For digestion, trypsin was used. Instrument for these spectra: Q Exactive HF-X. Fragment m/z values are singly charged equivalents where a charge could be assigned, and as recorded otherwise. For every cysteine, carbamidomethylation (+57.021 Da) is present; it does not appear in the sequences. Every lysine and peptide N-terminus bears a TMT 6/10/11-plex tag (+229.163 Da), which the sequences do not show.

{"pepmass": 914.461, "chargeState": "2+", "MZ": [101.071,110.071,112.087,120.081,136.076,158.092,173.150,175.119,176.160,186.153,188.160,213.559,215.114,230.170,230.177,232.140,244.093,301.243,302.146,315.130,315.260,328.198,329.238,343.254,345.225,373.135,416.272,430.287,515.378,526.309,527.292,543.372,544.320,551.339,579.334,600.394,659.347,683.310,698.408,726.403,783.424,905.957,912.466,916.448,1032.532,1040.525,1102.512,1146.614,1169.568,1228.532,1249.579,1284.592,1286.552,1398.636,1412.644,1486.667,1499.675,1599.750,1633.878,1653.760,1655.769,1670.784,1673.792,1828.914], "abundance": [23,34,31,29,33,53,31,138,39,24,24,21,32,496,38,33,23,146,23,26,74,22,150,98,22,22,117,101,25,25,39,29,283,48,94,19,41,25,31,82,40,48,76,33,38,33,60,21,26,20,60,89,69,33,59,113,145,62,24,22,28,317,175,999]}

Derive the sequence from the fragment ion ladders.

The precursor, m/z 914.461 with charge state 2+, has neutral mass 1826.907 Da.

Start at 19.018 (water plus a proton) and follow the y series from the C-terminus:
y1 175.119: +156.101 = R
y2 232.140: +57.021 = G
y3 345.225: +113.085 = L/I
y5 544.320: +199.095 = a mass that would fit A + Q
y6 659.347: +115.027 = D
y8 916.448: +257.101 = a mass that would fit A + W, or C(+57.02) + P, or E + Q
y(n) 1102.512: +186.064 = a mass that would fit W, or A + D, or E + G
y(n) 1249.579: +147.067 = F
y(n) 1499.675: +250.096 = a mass that would fit S + Y
Difference between MH+ and the last y ion: 328.24 = V with the terminal +229.16

Beginning at a proton (1.007), read the b ions from the N-terminus:
b1 329.238: +328.231 = V with the terminal +229.16
b2 416.272: +87.034 = S
b3 579.334: +163.062 = Y
b4 726.403: +147.069 = F
b5 783.424: +57.021 = G
b6 912.466: +129.042 = E
b7 1040.525: +128.059 = Q
b8 1169.568: +129.043 = E
b9 1284.592: +115.024 = D
b10 1412.644: +128.052 = Q

The complement of y 345.225 lies 71.05 from b 1412.644: A

Matched peptide: VSYFGEQEDQALGR. Calculated mass: 1826.900 Da. The mass differences alone cannot distinguish L from I.

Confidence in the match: 99%
Annotated peaks:
ion	m/z
Imm-Q	101.071
Imm-R-NH3	112.087
Imm-F	120.081
Imm-Y	136.076
y1-NH3	158.092
y1	175.119
y2-NH3	215.114
cleaved tag	230.170
y2	232.140
a1	301.243
int. GEQ	315.130
y3-NH3	328.198
b1	329.238
y3	345.225
int. QED	373.135
b2	416.272
y5-NH3	527.292
y5	544.320
a3	551.339
b3	579.334
y6	659.347
a4	698.408
b4	726.403
b5	783.424
b6	912.466
y8	916.448
b7	1040.525
y10	1102.512
b8	1169.568
y11	1249.579
b9	1284.592
b10	1412.644
y13	1499.675